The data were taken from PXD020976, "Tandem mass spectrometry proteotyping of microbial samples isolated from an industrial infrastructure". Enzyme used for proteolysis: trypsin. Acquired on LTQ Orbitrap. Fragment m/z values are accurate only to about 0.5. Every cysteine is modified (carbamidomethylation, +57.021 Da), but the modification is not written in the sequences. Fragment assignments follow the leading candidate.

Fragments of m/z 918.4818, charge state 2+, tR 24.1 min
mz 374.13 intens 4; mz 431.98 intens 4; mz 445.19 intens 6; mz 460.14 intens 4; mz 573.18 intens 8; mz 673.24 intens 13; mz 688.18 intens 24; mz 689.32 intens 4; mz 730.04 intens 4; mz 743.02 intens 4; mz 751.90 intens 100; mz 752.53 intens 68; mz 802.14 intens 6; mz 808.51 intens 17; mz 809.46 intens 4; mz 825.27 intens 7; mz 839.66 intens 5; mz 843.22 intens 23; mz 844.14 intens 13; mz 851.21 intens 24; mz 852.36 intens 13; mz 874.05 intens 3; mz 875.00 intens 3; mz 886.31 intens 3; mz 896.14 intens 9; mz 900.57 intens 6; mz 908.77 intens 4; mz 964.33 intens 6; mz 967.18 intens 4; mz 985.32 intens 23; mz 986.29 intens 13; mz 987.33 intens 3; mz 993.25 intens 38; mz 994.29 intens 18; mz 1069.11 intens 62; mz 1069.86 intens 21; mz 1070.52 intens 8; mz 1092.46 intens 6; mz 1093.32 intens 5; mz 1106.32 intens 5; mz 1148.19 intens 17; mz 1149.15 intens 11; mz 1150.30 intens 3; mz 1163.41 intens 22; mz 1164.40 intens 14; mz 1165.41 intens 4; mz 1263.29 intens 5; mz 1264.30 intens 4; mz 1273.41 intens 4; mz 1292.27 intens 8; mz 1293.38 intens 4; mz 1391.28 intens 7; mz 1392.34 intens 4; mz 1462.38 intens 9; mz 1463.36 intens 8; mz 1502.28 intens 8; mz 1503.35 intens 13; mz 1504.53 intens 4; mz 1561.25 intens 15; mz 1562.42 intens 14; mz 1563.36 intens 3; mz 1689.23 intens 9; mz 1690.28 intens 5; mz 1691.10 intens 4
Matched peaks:
y3: 374.13
y4: 445.19
y5: 573.18
b6: 673.24
y6: 688.18
y6 13C: 689.32
b7: 730.04
y14++: 751.90
y15++: 808.51
b8-H2O: 825.27
b8: 843.22
b8 13C: 844.14
y7: 851.21
y7 13C: 852.36
a9: 886.31
b10: 985.32
b10 13C: 986.29
y9: 993.25
y9 13C: 994.29
y10: 1106.32
y11: 1163.41
y11 13C: 1164.40
b12: 1263.29
b12 13C: 1264.30
b14: 1462.38
b14 13C: 1463.36
Best candidate: GYLPIEGIAAYDQAVQK
Confidence: 0.99
Chemical formula: C84H130N20O26; Error: +1.4 ppm; Matched intensity: 53%